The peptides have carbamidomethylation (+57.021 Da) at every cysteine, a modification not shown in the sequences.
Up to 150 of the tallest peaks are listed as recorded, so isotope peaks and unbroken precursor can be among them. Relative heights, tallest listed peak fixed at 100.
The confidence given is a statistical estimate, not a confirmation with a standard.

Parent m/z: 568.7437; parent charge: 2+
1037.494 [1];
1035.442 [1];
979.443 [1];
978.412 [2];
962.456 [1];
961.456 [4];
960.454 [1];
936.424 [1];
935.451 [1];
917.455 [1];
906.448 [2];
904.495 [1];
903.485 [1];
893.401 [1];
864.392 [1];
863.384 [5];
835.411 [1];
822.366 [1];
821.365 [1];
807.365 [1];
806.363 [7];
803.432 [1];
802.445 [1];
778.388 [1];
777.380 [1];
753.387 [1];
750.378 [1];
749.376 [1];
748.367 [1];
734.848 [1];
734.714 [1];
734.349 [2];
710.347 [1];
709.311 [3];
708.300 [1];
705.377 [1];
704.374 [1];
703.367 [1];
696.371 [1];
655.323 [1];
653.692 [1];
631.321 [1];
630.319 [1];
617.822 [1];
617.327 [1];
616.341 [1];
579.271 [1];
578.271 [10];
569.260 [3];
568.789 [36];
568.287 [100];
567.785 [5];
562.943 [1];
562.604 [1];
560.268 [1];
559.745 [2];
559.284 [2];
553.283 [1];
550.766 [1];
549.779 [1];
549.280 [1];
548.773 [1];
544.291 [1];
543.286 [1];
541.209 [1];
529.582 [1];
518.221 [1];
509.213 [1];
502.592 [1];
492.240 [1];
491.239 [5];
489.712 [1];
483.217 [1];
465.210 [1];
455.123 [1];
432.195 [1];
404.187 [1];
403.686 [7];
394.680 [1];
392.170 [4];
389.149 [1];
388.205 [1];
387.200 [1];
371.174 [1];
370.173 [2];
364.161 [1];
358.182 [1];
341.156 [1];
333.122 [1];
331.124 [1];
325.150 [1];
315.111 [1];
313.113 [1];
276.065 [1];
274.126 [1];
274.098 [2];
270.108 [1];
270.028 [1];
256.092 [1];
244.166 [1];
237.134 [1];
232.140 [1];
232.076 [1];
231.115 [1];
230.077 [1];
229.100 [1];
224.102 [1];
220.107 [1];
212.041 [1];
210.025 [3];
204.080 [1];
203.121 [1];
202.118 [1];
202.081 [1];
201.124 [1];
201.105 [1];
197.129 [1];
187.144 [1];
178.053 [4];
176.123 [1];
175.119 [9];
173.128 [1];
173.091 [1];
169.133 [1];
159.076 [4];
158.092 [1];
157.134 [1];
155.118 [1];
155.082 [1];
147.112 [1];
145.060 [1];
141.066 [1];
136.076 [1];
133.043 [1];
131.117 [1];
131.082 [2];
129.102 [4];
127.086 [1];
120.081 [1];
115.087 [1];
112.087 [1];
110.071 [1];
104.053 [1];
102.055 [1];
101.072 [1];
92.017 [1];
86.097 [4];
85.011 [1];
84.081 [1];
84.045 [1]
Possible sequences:
* TGN(deam)GPMSVCGR [99%]
Formula: C43H73N15O17S2 | Precursor error: -1.9 ppm | Cleavages seen: 10 of 10 | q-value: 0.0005 | Observed mass: 1135.473 Da | Stretches of unproven order: none
Fragment matches: [(578.271, "y5"), (175.119, "y1"), (806.363, "y7"), (403.686, "y7^2"), (491.239, "y4"), (863.384, "y8"), (392.170, "y3"), (159.076, "b2"), (709.311, "y6"), (978.412, "y9"), (559.745, "parent-H2O^2"), (131.082, "a2"), (807.365, "y7 isotope"), (432.195, "y8^2"), (232.140, "y2"), (579.271, "y5 isotope"), (331.124, "b4"), (518.221, "y10^2"), (864.392, "y8 isotope"), (404.187, "y7^2 isotope"), (155.082, "int(GP)"), (176.123, "y1 isotope"), (1035.442, "y10"), (489.712, "y9^2"), (541.209, "b6-H2O"), (127.086, "int(GP-CO)"), (394.680, "y7-H2O^2"), (133.043, "imm C(cam)"), (141.066, "b2-H2O"), (256.092, "b3-H2O"), (112.087, "imm R-NH3"), (104.053, "imm M"), (158.092, "y1-NH3"), (270.108, "int(N(deam)GP)"), (313.113, "b4-H2O"), (201.105, "int(PM-CO)"), (230.077, "int(GN(deam)G)"), (229.100, "int(PM)"), (492.240, "y4 isotope"), (509.213, "y10-H2O^2")]

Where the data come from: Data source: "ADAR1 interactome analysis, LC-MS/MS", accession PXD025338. Biological source: Homo sapiens. Sample conditions: strain: HEK-293T; material: cells. Proteolytic enzyme: trypsin. Spectra were acquired by HCD fragmentation; the instrument was Q Exactive.